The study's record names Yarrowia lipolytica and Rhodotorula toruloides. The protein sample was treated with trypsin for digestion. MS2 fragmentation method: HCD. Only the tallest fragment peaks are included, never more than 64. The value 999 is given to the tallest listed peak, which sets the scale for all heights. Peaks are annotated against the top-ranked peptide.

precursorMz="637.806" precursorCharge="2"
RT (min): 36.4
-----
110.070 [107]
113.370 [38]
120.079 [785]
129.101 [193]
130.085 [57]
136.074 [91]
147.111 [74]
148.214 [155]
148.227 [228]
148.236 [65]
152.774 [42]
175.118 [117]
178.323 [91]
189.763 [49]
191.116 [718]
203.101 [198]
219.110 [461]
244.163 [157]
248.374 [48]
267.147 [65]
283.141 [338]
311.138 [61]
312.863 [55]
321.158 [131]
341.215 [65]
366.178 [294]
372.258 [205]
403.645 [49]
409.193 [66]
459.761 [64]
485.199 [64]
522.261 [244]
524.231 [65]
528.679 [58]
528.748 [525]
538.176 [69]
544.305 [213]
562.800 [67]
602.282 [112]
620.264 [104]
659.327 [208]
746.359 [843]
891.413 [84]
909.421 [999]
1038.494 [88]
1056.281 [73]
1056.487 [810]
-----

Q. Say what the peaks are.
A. 120.079 imm(F), 129.101 y1-H2O+, 130.085 y1-NH3+, 136.074 imm(Y), 147.111 y1+, 191.116 a2+, 219.110 b2+, 244.163 y2+, 283.141 internal FY-CO, 311.138 internal FY, 366.178 b3+, 372.258 y3+, 528.748 y9++, 544.305 y5+, 602.282 y10++, 659.327 y6+, 746.359 y7+, 891.413 y8-H2O+, 909.421 y8+, 1056.487 y9+

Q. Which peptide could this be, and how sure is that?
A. AFFYSN(deam)GDKPK (99%)

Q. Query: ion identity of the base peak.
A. You are looking at y8+ at m/z 909.421, which corresponds to the last 8 residues (YSNGDKPK), charge 1+.